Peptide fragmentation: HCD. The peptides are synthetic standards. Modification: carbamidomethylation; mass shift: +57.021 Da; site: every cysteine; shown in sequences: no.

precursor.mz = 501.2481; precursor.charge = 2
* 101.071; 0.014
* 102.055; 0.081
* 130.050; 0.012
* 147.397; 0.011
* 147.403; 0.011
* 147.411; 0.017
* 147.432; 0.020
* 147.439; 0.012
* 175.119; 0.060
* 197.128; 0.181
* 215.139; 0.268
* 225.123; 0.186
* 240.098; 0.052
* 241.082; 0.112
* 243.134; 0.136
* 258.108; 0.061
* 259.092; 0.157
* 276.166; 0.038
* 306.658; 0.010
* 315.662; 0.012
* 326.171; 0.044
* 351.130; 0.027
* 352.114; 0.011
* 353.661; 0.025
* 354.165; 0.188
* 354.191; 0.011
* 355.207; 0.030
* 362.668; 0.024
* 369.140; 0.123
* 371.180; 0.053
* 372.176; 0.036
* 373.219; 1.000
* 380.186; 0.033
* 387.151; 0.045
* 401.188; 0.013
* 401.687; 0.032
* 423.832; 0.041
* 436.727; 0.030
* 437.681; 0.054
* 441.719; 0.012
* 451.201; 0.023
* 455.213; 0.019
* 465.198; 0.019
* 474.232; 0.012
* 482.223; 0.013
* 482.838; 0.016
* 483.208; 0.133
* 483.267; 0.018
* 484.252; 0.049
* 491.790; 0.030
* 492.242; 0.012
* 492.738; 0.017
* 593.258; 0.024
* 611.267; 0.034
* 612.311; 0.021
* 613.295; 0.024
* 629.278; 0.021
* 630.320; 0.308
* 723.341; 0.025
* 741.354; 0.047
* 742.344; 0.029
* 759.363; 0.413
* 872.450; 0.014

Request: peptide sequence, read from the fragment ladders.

The precursor is at m/z 501.2481, its charge is 2+, and its neutral mass is 1000.482 Da.

y ladder, starting at 19.018 for water plus a proton, read from the C-terminus:
y1 175.119: +156.101 = R
y2 276.166: +101.047 = T
y3 373.219: +97.053 = P
y5 630.320: +257.101 = a gap, perhaps A + W, or C(+57.02) + P, or E + Q
y6 759.363: +129.043 = E
y7 872.450: +113.087 = L/I
Last y -> MH+ (whole peptide): 129.04 = E

Start at 1.007 (a proton) and follow the b series from the N-terminus:
b2 243.134: +242.127 = a gap, perhaps E + L/I, or K + N
b3 372.176: +129.042 = E
b5 629.278: +257.102 = a gap, perhaps A + W, or C(+57.02) + P, or E + Q
Gap from the last b ion to MH+ - H2O: 354.20 = an open gap

The steps fix ELE[257.102]PTR, where a mass stands for residues that they leave open. Mass does not tell L from I, so L stands for either.

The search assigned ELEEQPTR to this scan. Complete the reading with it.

257.102: EQ, 257.101 by calculation
Whole peptide: calculated 1000.483 Da, measured 1000.482.

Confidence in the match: 0.99
Interpreted peaks: 101.07 = imm Q; 102.06 = a1; 175.12 = y1; 215.14 = a2; 225.12 = b2-H2O; 240.10 = int. EQ-H2O; 241.08 = int. EE-H2O; 243.13 = b2; 258.11 = int. EQ; 259.09 = int. EE; 276.17 = y2; 306.66 = y5-H2O(2+); 315.66 = y5(2+); 354.17 = b3-H2O; 355.21 = y3-H2O; 369.14 = int. EEQ-H2O; 371.18 = y6-H2O(2+); 372.18 = b3; 373.22 = y3; 380.19 = y6(2+); 387.15 = int. EEQ; 436.73 = y7(2+); 483.21 = b4-H2O; 483.27 = y4-H2O; 484.25 = y4-NH3; 492.24 = prec-H2O(2+); 492.74 = prec-NH3(2+); 611.27 = b5-H2O; 612.31 = y5-H2O; 613.30 = y5-NH3; 629.28 = b5; 630.32 = y5; 741.35 = y6-H2O; 759.36 = y6; 872.45 = y7